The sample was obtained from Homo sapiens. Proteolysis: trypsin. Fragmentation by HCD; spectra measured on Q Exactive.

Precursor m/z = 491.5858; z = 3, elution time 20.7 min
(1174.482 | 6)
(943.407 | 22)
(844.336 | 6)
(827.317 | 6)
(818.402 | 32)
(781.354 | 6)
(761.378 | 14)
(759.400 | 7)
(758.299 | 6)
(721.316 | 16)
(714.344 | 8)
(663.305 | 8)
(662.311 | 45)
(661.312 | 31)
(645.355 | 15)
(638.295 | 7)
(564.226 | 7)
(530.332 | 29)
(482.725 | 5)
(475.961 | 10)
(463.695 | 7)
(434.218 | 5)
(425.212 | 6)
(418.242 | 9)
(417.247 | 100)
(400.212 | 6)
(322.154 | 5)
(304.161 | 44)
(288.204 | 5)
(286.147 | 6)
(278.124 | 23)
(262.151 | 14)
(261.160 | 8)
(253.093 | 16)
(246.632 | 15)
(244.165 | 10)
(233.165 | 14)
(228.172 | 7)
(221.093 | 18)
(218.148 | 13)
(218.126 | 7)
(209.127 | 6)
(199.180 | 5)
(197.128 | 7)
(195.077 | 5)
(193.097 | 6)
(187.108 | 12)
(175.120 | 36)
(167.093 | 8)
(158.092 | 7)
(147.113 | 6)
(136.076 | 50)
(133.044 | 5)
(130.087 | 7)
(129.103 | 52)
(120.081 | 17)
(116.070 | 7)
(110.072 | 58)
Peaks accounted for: 158.092 [y1-NH3], 175.120 [y1], 209.127 [y3++], 228.172 [b2], 286.147 [y2-H2O], 304.161 [y2], 400.212 [y3-NH3], 417.247 [y3], 463.695 [b9-NH3++], 530.332 [y4], 645.355 [y5], 714.344 [b7], 759.400 [y6], 943.407 [b9]
Proposed peptide: VKQEGGDNDLIER
Match confidence: confident, 98%
Molecular formula: C60H101N19O24
Monoisotopic mass: 1471.7267 Da
Share of listed intensity explained: 33%
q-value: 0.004
Neutral mass: 1471.736 Da